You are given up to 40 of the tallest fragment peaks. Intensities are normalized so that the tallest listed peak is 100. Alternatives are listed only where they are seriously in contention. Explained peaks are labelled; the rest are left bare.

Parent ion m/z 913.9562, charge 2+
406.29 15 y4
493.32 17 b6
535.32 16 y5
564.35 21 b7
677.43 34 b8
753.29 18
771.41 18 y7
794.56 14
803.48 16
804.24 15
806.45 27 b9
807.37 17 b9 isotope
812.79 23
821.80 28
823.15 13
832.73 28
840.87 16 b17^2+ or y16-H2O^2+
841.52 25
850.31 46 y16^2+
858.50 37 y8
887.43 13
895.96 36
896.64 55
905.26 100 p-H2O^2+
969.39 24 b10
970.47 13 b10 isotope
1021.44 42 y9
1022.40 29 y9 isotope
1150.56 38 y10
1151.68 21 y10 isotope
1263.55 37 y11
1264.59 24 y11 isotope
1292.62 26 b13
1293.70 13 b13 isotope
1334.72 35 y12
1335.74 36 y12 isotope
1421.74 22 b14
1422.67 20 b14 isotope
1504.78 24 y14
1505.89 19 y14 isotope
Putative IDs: {"GAGHGLALEYSHVETTGK": 0.99}
Modified residues: none
Chemical formula: C79H123N23O27
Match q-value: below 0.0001
Neutral mass: 1825.898 Da

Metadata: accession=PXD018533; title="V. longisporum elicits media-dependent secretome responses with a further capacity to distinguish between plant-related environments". The origin of the sample is Verticillium longisporum. Experimental condition: strain: Vl43; material: culture supernatant (exoproteome); medium: simulated xylem medium; time: 4 days in test medium after 4 days pre-culture. The proteins were cleaved with trypsin. Spectra from LTQ Orbitrap Velos, fragmentation method CID. Fragment tolerance: 0.5 m/z.